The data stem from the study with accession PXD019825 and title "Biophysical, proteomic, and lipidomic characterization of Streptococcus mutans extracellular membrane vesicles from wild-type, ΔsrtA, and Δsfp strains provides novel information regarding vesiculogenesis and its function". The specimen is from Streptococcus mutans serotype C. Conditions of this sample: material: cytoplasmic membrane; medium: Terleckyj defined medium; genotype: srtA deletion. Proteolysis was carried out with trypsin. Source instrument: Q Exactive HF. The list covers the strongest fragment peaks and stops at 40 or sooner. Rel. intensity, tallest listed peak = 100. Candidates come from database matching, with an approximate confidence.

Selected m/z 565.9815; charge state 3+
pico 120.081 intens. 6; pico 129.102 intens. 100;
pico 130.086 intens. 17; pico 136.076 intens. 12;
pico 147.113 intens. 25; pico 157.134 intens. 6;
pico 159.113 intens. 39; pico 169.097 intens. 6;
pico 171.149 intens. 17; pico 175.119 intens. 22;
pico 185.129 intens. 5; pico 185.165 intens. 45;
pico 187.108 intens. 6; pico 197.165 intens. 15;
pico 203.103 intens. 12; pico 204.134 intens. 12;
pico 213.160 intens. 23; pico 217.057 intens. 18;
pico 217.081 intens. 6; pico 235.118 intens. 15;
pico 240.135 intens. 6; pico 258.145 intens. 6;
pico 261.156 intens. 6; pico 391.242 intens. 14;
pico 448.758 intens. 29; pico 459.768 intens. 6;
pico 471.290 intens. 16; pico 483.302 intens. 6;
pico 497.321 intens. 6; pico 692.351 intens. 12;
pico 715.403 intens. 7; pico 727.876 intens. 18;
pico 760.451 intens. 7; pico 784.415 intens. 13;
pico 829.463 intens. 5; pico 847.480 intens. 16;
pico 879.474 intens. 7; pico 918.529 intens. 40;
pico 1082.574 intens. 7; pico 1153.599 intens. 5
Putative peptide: no peptide assigned
Observed mass: 1694.923 Da